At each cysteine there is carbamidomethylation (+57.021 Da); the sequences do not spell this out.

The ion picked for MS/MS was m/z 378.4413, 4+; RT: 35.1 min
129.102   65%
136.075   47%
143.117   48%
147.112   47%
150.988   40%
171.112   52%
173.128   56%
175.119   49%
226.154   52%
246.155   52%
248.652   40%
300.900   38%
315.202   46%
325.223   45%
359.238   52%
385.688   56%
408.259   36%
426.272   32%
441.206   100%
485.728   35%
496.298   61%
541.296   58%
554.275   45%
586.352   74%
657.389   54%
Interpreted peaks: 175.119 (y1); 246.155 (y2); 359.238 (y3); 496.298 (y4); 248.652 (y4 2+); 385.688 (y6 2+); 485.728 (y8 2+); 226.154 (b2); 325.223 (b3); 426.272 (b4); 541.296 (b5); 441.206 (y7-H2O 2+); 408.259 (b4-H2O)
Candidate peptides:
1) KPVTDAENCHLAR (confidence 99%)
Modifications: only the fixed ones; Monoisotopic mass: 1509.7358 Da; Error: +0.2 ppm; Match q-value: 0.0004; Source protein: Serotransferrin (TF, Q29443); Precursor neutral mass: 1509.736 Da; Residues whose order the peaks leave open: K1-P2, A6-E7, N8-C9

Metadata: Organism: Homo sapiens. Sample details: strain: MiaPaCa-2; material: cell lysate immunoprecipitate; treatment: glucose starvation; time: 24 h; extract: anti-GFP immunoprecipitation (GFP-Trap). Cleaved with trypsin. The spectra come from Q Exactive Plus, and fragmentation was by HCD.